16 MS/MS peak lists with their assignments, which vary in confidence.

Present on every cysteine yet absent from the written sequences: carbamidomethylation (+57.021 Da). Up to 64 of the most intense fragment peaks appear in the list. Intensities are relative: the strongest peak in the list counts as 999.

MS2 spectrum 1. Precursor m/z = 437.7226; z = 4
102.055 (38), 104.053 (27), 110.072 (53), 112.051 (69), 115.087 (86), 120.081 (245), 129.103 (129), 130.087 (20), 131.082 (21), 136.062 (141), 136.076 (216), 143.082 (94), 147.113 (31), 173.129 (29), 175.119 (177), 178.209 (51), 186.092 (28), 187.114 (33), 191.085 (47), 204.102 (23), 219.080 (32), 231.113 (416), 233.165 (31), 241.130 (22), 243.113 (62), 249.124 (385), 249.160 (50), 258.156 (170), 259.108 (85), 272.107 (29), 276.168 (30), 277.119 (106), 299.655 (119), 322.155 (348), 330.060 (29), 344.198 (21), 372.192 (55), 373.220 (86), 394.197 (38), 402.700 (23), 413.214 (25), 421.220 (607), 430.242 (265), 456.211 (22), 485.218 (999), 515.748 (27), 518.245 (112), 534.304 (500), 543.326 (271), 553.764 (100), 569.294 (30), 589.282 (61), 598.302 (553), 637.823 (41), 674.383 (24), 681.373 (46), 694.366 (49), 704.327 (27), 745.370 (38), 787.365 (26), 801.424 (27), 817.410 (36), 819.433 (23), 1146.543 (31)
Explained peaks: nothing assigned
Shortlist: unassigned

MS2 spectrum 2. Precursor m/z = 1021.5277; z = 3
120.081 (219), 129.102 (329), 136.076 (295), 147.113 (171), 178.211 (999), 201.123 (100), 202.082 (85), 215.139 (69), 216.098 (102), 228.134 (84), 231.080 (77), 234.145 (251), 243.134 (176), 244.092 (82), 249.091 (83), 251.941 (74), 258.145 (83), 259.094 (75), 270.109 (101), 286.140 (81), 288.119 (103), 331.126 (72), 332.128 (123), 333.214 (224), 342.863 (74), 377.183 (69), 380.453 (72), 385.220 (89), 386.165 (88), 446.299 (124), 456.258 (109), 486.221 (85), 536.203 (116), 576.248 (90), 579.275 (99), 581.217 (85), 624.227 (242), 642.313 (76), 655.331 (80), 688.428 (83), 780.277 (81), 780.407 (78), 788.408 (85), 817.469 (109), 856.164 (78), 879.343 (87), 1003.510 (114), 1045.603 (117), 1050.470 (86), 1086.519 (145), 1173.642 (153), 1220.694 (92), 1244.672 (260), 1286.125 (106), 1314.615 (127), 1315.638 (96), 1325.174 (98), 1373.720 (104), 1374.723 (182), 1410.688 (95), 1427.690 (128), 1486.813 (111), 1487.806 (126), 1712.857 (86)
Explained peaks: nothing assigned
Shortlist: none found

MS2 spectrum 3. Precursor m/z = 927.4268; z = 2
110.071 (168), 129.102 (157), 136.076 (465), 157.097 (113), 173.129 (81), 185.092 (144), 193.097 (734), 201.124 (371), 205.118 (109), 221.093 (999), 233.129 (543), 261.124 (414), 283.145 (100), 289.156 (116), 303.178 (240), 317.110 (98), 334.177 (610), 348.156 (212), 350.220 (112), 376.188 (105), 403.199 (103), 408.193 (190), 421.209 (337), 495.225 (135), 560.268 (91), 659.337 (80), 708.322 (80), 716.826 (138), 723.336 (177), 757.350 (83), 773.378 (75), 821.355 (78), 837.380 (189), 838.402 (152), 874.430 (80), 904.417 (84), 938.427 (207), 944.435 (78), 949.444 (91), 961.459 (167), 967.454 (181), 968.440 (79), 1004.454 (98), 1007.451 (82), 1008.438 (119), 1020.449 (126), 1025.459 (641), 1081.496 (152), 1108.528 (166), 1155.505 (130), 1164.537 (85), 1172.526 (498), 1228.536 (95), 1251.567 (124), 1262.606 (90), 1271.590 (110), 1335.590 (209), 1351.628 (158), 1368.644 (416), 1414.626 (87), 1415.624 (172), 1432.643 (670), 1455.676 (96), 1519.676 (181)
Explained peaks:
| m/z | ion |
|---|---|
| 205.118 | y2+ +SV |
| 723.336 | y6+ |
| 837.380 | y7+ +N |
| 938.427 | y8+ +T |
| 1025.459 | y9+ +S |
| 1172.526 | y10+ +F |
| 1335.590 | y11+ +Y |
| 1432.643 | y12+ +P |
| 716.826 | y12++ |
| 1519.676 | y13+ +S |
| 221.093 | b2+ +GY |
| 334.177 | b3+ +L |
| 421.209 | b4+ +S |
| 659.337 | y6-CH4SO+ |
| 773.378 | y7-CH4SO+ |
| 874.430 | y8-CH4SO+ |
| 961.459 | y9-CH4SO+ |
| 1007.451 | y9-H2O+ |
| 1008.438 | y9-NH3+ |
| 1108.528 | y10-CH4SO+ |
| 1155.505 | y10-NH3+ |
| 1271.590 | y11-CH4SO+ |
| 1368.644 | y12-CH4SO+ |
| 1414.626 | y12-H2O+ |
| 1415.624 | y12-NH3+ |
| 1455.676 | y13-CH4SO+ |
| 403.199 | b4-H2O+ |
| 193.097 | a2+ |
| 157.097 | int SP-CO |
| 173.129 | int LS-CO |
| 185.092 | int SP |
| 201.124 | int LS |
| 233.129 | int PY-CO |
| 261.124 | int PY |
| 348.156 | int SPY |
| 408.193 | int PYF |
| 495.225 | int SPYF |
| 136.076 | imm(Y) |
Shortlist:
  GYLSPYFSTNKENM[+15.9949]SV via the M+1 peak	0.99
Molecular formula: C82H121N19O28S

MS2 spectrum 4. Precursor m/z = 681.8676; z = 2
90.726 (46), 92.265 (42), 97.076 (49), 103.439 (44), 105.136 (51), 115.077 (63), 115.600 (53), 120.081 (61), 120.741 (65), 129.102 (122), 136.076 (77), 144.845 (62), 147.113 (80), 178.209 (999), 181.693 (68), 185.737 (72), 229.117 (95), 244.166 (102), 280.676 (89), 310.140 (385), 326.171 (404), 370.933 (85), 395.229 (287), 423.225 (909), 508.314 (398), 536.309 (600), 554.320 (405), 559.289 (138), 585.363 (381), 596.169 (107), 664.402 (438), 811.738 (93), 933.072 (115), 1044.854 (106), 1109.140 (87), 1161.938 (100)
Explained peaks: nothing assigned
Shortlist: no reliable match

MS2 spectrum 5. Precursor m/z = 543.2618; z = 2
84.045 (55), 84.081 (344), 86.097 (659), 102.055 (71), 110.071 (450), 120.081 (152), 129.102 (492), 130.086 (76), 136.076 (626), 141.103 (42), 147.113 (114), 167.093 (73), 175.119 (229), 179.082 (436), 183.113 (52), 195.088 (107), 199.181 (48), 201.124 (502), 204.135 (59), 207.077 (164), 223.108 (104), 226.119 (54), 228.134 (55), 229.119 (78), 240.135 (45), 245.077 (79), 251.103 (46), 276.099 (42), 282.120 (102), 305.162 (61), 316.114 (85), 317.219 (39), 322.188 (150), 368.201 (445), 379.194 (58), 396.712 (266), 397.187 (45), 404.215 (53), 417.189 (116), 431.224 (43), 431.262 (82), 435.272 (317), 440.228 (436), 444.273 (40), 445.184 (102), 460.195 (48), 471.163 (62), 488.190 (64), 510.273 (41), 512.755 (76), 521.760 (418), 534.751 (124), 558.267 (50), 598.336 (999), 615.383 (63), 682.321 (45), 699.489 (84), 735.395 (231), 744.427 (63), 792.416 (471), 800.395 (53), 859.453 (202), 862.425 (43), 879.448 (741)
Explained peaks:
| m/z | ion |
|---|---|
| 175.119 | y1+ +R |
| 322.188 | y2+ +F |
| 435.272 | y3+ +L |
| 598.336 | y4+ +Y |
| 735.395 | y5+ +H |
| 368.201 | y5++ |
| 792.416 | y6+ +G |
| 396.712 | y6++ |
| 879.448 | y7+ +S |
| 440.228 | y7++ |
| 305.162 | y2-NH3+ |
| 862.425 | y7-NH3+ |
| 431.224 | y7-H2O++ |
| 167.093 | int GH-CO |
| 195.088 | int GH |
| 282.120 | int SGH |
| 445.184 | int SGHY |
| 86.097 | imm(L/I) |
| 110.071 | imm(H) |
| 120.081 | imm(F) |
| 136.076 | imm(Y) |
Shortlist:
  [+42.0106]-YSGHYLFR via the M+1 peak	0.90
Molecular formula: C52H69N13O13

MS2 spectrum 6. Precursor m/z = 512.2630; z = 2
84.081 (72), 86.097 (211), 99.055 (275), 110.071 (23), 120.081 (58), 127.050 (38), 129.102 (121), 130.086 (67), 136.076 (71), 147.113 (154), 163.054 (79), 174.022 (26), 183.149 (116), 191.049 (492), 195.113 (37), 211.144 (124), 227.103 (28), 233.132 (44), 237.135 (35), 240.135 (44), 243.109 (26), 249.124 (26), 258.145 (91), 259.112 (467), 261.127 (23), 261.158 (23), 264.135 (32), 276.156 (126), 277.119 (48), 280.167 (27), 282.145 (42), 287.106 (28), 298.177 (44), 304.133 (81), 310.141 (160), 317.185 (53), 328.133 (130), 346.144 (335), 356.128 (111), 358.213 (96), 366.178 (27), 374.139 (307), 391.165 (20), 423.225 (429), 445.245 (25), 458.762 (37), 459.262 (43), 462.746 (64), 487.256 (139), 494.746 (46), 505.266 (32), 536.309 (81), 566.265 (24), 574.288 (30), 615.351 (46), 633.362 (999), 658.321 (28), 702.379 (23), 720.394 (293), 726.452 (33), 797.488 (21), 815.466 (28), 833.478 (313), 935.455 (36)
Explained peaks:
| m/z | ion |
|---|---|
| 147.113 | y1+ +K |
| 276.156 | y2+ +E |
| 423.225 | y3+ +F |
| 536.309 | y4+ +I |
| 633.362 | y5+ +P |
| 317.185 | y5++ |
| 720.394 | y6+ +S |
| 833.478 | y7+ +L |
| 129.102 | y1-H2O+ |
| 130.086 | y1-NH3+ |
| 258.145 | y2-H2O+ |
| 615.351 | y5-H2O+ |
| 702.379 | y6-H2O+ |
| 815.466 | y7-H2O+ |
| 183.149 | int PI-CO |
| 211.144 | int PI |
| 249.124 | int FE-CO |
| 259.112 | int FE-H2O |
| 261.158 | int IF |
| 277.119 | int FE |
| 280.167 | int LSP-H2O |
| 298.177 | int LSP |
| 358.213 | int PIF |
| 445.245 | int SPIF |
| 487.256 | int PIFE |
| 84.081 | imm(K-NH3) |
| 86.097 | imm(L/I) |
| 120.081 | imm(F) |
Shortlist:
  [+42.0106]-M[+15.9949]LSPIFEK via the M+1 peak	0.90
Molecular formula: C47H75N9O14S

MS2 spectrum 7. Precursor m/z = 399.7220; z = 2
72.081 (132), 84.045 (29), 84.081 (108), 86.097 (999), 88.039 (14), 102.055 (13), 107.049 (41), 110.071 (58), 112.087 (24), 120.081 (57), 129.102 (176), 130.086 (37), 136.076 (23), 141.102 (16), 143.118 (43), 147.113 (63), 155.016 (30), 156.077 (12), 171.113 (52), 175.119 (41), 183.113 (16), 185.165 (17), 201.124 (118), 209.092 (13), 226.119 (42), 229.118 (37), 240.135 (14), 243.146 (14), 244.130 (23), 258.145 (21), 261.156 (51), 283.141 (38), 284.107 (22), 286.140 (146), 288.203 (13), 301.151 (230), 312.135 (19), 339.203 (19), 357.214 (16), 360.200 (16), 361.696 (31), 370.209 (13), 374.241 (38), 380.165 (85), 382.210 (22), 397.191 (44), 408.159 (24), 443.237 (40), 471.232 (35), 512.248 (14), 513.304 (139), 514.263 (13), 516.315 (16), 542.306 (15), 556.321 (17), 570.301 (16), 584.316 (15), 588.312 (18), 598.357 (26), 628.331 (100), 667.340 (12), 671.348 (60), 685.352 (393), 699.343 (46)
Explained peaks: nothing assigned
Shortlist: unidentified

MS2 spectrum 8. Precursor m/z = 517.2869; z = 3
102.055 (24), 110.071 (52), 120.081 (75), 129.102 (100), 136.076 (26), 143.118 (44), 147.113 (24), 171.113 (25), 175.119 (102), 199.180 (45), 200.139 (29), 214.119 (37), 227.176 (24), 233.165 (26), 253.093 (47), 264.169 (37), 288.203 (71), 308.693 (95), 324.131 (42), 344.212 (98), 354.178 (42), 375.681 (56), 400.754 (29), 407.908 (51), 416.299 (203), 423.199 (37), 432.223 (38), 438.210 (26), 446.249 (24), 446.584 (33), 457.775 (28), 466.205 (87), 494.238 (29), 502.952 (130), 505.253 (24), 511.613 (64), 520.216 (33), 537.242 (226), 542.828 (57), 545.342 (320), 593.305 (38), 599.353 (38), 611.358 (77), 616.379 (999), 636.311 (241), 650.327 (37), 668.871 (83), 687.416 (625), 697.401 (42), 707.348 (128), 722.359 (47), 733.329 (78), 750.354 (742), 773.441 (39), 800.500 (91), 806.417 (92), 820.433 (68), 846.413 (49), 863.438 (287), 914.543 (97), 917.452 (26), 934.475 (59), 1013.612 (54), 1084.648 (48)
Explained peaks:
| m/z | ion |
|---|---|
| 175.119 | y1+ +R |
| 288.203 | y2+ +I |
| 416.299 | y3+ +K |
| 545.342 | y4+ +E |
| 616.379 | y5+ +A |
| 308.693 | y5++ |
| 687.416 | y6+ +A |
| 344.212 | y6++ |
| 800.500 | y7+ +L |
| 400.754 | y7++ |
| 914.543 | y8+ +N |
| 457.775 | y8++ |
| 1013.612 | y9+ +V |
| 1084.648 | y10+ +A |
| 542.828 | y10++ |
| 611.358 | y11++ +H |
| 407.908 | y11+++ |
| 668.871 | y12++ +D |
| 446.249 | y12+++ |
| 200.139 | y3-NH3++ |
| 264.169 | y4-H2O++ |
| 599.353 | y5-NH3+ |
| 143.118 | int AV-CO |
| 171.113 | int AV |
| 214.119 | int VN |
| 253.093 | int DH |
| 324.131 | int DHA |
| 423.199 | int DHAV |
| 102.055 | imm(E) |
| 110.071 | imm(H) |
| 446.584 | y12+++ 13C |
Shortlist:
  [+42.0106]-GIDHAVNLAAEKIR via the M+1 peak	0.99
Molecular formula: C67H113N21O21

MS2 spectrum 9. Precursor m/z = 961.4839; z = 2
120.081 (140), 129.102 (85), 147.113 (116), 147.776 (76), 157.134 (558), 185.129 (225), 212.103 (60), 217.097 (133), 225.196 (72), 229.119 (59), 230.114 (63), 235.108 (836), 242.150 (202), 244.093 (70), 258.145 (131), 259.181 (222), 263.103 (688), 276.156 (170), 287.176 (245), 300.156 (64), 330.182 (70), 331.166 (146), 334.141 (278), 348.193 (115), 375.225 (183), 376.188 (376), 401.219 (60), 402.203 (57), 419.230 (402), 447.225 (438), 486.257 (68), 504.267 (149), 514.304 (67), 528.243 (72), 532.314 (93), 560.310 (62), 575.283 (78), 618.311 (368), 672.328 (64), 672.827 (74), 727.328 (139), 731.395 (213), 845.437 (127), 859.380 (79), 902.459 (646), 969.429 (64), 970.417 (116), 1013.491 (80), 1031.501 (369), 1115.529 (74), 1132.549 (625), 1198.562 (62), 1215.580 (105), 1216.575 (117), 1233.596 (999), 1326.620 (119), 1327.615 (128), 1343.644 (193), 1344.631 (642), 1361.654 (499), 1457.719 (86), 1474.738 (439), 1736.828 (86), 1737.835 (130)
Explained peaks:
| m/z | ion |
|---|---|
| 147.113 | y1+ +K |
| 276.156 | y2+ +E |
| 375.225 | y3+ +V |
| 504.267 | y4+ +E |
| 618.311 | y5+ +N |
| 731.395 | y6+ +L |
| 845.437 | y7+ +N |
| 902.459 | y8+ +G |
| 1031.501 | y9+ +E |
| 1132.549 | y10+ +T |
| 1233.596 | y11+ +T |
| 1361.654 | y12+ +Q |
| 1474.738 | y13+ +I |
| 1736.828 | y15+ +N[+0.9840]F |
| 185.129 | b2+ +AI |
| 300.156 | b3+ +N[+0.9840] |
| 447.225 | b4+ +F |
| 560.310 | b5+ +I |
| 129.102 | y1-H2O+ |
| 258.145 | y2-H2O+ |
| 486.257 | y4-H2O+ |
| 1013.491 | y9-H2O+ |
| 1115.529 | y10-NH3+ |
| 1215.580 | y11-H2O+ |
| 1216.575 | y11-NH3+ |
| 1343.644 | y12-H2O+ |
| 1344.631 | y12-NH3+ |
| 672.328 | y12-H2O++ |
| 1457.719 | y13-NH3+ |
| 157.134 | a2+ |
| 419.230 | a4+ |
| 532.314 | a5+ |
| 212.103 | int QT-H2O |
| 229.119 | int IN[+0.9840] |
| 230.114 | int QT |
| 235.108 | int N[+0.9840]F-CO |
| 242.150 | int IQ |
| 244.093 | int NE |
| 263.103 | int N[+0.9840]F |
| 331.166 | int QTT |
| 376.188 | int IN[+0.9840]F |
| 120.081 | imm(F) |
| 672.827 | y12-H2O++ 13C |
| 1737.835 | y15+ 13C |
Shortlist:
  AIN[+0.9840]FIQTTEGNLNEVEK via the M+1 peak	0.99
Molecular formula: C83H133N21O31

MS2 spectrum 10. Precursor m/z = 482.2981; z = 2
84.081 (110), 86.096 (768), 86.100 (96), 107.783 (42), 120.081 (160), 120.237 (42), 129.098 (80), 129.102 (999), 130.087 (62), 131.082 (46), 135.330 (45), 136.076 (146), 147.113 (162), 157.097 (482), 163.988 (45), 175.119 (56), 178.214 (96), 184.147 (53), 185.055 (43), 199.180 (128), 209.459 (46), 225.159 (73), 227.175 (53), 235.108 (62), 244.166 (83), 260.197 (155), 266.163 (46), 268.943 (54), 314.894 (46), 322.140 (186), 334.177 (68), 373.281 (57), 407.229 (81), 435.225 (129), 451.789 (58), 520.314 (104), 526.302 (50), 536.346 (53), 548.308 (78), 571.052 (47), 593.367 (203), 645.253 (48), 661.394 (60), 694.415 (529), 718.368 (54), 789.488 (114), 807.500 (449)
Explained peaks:
| m/z | ion |
|---|---|
| 147.113 | y1+ +K |
| 260.197 | y2+ +I |
| 373.281 | y3+ +L |
| 536.346 | y4+ +Y |
| 593.367 | y5+ +G |
| 694.415 | y6+ +T |
| 807.500 | y7+ +L |
| 129.102 | y1-H2O+ |
| 130.087 | y1-NH3+ |
| 789.488 | y7-H2O+ |
| 199.180 | int LI-CO |
| 227.175 | int LI |
| 322.140 | int TGY |
| 334.177 | int GYL |
| 435.225 | int LTGY |
| 84.081 | imm(K-NH3) |
| 86.096 | imm(L/I) |
| 136.076 | imm(Y) |
Shortlist:
  [+42.0106]-ILTGYLIK via the M+1 peak	0.90
Molecular formula: C47H79N9O12

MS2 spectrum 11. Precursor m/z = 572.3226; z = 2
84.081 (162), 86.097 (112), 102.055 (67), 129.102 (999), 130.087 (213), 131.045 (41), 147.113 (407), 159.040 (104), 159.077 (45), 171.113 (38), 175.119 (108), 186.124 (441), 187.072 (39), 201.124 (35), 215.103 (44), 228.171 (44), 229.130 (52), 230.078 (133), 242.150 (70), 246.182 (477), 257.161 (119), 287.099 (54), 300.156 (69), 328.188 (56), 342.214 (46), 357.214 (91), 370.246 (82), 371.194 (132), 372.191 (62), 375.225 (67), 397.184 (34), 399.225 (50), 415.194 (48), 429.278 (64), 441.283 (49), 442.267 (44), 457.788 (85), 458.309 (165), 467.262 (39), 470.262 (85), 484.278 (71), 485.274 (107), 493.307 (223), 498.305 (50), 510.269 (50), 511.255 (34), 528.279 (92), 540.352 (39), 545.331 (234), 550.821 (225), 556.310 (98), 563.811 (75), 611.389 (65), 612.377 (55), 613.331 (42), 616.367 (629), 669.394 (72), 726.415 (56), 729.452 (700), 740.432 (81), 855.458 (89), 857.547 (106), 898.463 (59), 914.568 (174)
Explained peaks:
| m/z | ion |
|---|---|
| 147.113 | y1+ +K |
| 246.182 | y2+ +V |
| 375.225 | y3+ +E |
| 545.331 | y5+ +GL |
| 616.367 | y6+ +A |
| 729.452 | y7+ +I |
| 857.547 | y8+ +K |
| 429.278 | y8++ |
| 914.568 | y9+ +G |
| 457.788 | y9++ |
| 493.307 | y10++ +A |
| 129.102 | y1-H2O+ |
| 130.087 | y1-NH3+ |
| 228.171 | y2-H2O+ |
| 357.214 | y3-H2O+ |
| 171.113 | int GL |
| 186.124 | int GK |
| 242.150 | int IAG |
| 257.161 | int AGK |
| 300.156 | int GLE |
| 370.246 | int AGKI |
| 371.194 | int AGLE |
| 399.225 | int GLEV |
| 84.081 | imm(K-NH3) |
| 86.097 | imm(L/I) |
| 102.055 | imm(E) |
| 372.191 | int AGLE 13C |
Shortlist:
  [+42.0106]-DAGKIAGLEVK via the M+1 peak	0.90
Molecular formula: C50H87N13O17

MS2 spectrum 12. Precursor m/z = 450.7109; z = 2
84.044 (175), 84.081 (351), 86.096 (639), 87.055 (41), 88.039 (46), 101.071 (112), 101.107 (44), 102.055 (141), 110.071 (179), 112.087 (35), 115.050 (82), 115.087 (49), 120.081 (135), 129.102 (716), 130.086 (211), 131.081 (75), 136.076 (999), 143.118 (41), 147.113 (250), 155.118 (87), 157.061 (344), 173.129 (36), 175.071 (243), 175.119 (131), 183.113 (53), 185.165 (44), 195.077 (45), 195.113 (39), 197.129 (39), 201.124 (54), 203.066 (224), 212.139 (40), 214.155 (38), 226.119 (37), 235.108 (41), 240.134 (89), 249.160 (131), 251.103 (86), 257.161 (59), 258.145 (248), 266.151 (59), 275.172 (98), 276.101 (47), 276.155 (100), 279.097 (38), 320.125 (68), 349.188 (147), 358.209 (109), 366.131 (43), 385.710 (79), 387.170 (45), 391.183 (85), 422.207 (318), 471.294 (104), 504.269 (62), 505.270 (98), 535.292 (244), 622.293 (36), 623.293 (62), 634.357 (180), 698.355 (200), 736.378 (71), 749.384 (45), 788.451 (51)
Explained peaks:
| m/z | ion |
|---|---|
| 147.113 | y1+ +K |
| 275.172 | y2+ +Q |
| 422.207 | y3+ +M[+15.9949] |
| 535.292 | y4+ +L |
| 698.355 | y5+ +Y |
| 203.066 | b2+ +SD |
| 366.131 | b3+ +Y |
| 129.102 | y1-H2O+ |
| 130.086 | y1-NH3+ |
| 257.161 | y2-H2O+ |
| 258.145 | y2-NH3+ |
| 358.209 | y3-CH4SO+ |
| 471.294 | y4-CH4SO+ |
| 634.357 | y5-CH4SO+ |
| 749.384 | y6-CH4SO+ |
| 175.071 | a2+ |
| 251.103 | int DY-CO |
| 276.101 | int M[+15.9949]Q |
| 279.097 | int DY |
| 84.044 | imm(Q-NH3) |
| 84.081 | imm(K-NH3) |
| 86.096 | imm(L/I) |
| 88.039 | imm(D) |
| 101.071 | imm(Q) |
| 101.107 | imm(K) |
| 136.076 | imm(Y) |
Shortlist:
  SDYLM[+15.9949]QK	0.99
Molecular formula: C38H61N9O14S

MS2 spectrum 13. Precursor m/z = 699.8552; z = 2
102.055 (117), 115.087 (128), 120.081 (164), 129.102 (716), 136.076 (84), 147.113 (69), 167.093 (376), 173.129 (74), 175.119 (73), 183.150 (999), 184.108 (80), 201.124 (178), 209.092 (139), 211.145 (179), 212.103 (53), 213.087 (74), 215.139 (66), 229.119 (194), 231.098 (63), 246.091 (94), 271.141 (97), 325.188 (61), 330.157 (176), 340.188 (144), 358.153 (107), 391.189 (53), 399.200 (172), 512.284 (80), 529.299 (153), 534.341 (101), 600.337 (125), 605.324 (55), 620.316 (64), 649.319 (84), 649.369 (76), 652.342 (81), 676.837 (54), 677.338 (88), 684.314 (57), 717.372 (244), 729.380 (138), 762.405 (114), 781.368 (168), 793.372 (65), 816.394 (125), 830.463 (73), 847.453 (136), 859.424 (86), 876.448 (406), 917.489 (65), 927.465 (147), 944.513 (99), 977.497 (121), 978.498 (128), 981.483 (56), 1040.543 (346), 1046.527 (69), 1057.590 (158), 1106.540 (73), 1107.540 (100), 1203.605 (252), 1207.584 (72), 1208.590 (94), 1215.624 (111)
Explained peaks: nothing assigned
Shortlist: unidentified

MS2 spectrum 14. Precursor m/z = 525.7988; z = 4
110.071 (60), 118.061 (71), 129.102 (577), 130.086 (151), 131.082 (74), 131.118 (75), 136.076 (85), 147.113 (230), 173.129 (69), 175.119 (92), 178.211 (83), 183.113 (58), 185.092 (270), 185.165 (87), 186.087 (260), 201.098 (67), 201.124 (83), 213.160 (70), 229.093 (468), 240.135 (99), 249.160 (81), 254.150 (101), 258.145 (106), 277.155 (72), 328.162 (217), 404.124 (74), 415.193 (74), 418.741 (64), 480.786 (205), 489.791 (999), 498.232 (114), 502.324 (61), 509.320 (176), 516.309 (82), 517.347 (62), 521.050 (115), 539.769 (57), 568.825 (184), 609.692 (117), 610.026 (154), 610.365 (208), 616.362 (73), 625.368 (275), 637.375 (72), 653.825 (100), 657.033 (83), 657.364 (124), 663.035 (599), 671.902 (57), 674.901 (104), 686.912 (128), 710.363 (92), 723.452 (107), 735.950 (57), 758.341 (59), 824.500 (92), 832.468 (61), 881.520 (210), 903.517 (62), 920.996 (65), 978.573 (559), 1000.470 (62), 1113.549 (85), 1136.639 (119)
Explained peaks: nothing assigned
Shortlist: unassigned

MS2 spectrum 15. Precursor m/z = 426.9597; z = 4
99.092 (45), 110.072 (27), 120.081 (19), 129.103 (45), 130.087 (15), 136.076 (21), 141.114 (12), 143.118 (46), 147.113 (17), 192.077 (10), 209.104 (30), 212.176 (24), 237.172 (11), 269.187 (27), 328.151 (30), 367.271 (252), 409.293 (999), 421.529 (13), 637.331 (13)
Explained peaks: nothing assigned
Shortlist: no peptide assigned

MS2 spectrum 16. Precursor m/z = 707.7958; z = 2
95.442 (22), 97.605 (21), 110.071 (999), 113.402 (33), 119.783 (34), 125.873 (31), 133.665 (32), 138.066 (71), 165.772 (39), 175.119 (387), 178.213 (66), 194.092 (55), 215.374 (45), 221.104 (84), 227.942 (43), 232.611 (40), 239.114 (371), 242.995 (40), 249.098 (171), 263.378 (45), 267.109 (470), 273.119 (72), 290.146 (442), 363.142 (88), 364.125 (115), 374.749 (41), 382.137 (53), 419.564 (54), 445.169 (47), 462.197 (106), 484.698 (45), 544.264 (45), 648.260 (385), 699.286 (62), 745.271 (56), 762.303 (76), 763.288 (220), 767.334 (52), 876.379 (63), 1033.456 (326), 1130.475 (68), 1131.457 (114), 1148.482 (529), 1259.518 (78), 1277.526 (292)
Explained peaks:
| m/z | ion |
|---|---|
| 175.119 | y1+ +R |
| 290.146 | y2+ +D |
| 462.197 | y4+ +GD |
| 648.260 | y6+ +GE |
| 762.303 | y7+ +N |
| 1033.456 | y10+ +GTI |
| 1148.482 | y11+ +N[+0.9840] |
| 1277.526 | y12+ +E |
| 267.109 | b2+ +HE |
| 382.137 | b3+ +N[+0.9840] |
| 767.334 | b7+ |
| 273.119 | y2-NH3+ |
| 445.169 | y4-NH3+ |
| 745.271 | y7-NH3+ |
| 1130.475 | y11-H2O+ |
| 1131.457 | y11-NH3+ |
| 1259.518 | y12-H2O+ |
| 249.098 | b2-H2O+ |
| 364.125 | b3-H2O+ |
| 239.114 | a2+ |
| 699.286 | precursor-NH3++ |
| 110.071 | imm(H) |
Shortlist:
  HEN[+0.9840]GTINGEGDDR	0.75
  HENGTIN[+0.9840]GEGDDR	0.20

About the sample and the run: Sample origin: Borreliella burgdorferi. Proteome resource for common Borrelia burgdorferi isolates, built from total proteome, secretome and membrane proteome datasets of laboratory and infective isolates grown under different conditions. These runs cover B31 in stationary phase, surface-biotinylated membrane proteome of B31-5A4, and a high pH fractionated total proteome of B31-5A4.